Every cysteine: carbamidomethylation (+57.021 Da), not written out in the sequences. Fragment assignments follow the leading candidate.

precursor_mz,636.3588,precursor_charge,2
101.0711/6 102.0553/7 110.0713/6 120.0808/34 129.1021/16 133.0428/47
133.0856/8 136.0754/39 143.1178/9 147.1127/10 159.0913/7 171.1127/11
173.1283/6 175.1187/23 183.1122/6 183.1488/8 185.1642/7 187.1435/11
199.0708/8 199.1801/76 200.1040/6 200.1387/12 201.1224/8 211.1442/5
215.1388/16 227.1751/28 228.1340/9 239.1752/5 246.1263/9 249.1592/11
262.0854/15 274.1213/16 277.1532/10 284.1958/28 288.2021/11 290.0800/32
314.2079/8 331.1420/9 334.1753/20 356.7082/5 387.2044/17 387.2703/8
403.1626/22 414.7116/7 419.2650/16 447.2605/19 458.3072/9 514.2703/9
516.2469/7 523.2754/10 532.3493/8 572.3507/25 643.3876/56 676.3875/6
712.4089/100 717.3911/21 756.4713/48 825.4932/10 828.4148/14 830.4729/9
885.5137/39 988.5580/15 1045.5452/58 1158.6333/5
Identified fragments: 175.1187 -> y1; 288.2021 -> y2; 387.2703 -> y3; 458.3072 -> y4; 572.3507 -> y5; 643.3876 -> y6; 756.4713 -> y7; 885.5137 -> y8; 1045.5452 -> y9; 523.2754 -> y9^2+; 1158.6333 -> y10; 227.1751 -> b2; 387.2044 -> b3; 516.2469 -> b4; 514.2703 -> y9-H2O^2+; 199.1801 -> a2; 284.1958 -> internal AVL; 403.1626 -> internal LCE; 102.0553 -> immonium E; 133.0428 -> immonium C(cam)
Likeliest peptide: LLCELANAVLR
P(correct): 99%
Runners-up: -
Modified residues: only the fixed ones
Calculated monoisotopic mass: 1270.7067 Da
Share of listed intensity explained: 47%
Cleavages seen: 10 of 10
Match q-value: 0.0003
Neutral mass: 1270.703 Da
Order not fixed by the main ion series: none

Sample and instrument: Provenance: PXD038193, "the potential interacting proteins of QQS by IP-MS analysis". Source organism: Arabidopsis thaliana. The sample: material: anthers; time: flower stage 12-15; genotype: QQS overexpression (35S:QQS-Flag); extract: anti-FLAG immunoprecipitation. Proteolysis was carried out with trypsin. Acquisition details: instrument LTQ, fragmentation HCD.